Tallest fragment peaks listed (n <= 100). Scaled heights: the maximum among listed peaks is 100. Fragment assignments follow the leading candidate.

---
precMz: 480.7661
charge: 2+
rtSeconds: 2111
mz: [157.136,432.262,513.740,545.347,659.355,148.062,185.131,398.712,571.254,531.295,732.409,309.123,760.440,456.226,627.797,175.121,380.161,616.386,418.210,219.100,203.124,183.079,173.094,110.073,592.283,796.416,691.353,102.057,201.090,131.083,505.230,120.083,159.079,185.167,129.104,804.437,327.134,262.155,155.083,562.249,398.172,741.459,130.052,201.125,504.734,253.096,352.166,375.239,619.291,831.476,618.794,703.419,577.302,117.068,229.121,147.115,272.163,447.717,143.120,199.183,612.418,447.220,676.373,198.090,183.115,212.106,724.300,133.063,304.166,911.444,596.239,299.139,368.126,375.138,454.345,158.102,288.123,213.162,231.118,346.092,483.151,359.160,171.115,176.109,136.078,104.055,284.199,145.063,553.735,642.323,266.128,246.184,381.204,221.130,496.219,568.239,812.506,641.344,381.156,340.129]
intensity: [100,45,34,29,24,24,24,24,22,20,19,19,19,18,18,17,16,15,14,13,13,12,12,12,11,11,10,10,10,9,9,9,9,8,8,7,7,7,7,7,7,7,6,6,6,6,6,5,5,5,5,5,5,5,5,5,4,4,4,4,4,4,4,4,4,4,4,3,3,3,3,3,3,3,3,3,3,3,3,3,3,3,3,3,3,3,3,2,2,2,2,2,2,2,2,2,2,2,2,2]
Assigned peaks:
y1+ +R: 175.121
y2+ +S: 262.155
y3+ +L: 375.239
y4+ +G: 432.262
y5+ +L: 545.347
y6+ +A: 616.386
y7+ +S: 703.419
y8+ +G: 760.440
y9+ +A: 831.476
b2+ +EA: 201.090
b2-H2O+: 183.079
b4-H2O+: 327.134
b5-H2O+: 398.172
a1+: 102.057
a2+: 173.094
int(SAL): 272.163
int(LGL): 284.199
Candidate sequences:
* EAGSALGLSR	0.99
Chemical formula: C39H69N13O15
Bond coverage: 9 of 9
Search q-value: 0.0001
Neutral mass: 959.518 Da
Order not shown by the fragments: none

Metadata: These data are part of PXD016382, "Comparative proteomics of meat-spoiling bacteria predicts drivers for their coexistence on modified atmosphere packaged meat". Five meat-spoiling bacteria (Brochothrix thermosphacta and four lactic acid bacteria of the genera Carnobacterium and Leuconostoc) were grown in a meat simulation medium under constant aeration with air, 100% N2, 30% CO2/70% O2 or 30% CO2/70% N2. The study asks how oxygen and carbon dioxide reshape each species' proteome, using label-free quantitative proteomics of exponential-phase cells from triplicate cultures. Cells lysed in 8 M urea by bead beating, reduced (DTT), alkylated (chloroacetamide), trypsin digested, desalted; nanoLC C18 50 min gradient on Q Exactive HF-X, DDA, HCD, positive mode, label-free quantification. Sample details: material: bacterial cells; medium: meat simulation medium; time: exponential growth phase. Peptides were generated by digestion with trypsin. Note that the data were acquired on Q Exactive HF-X with HCD fragmentation.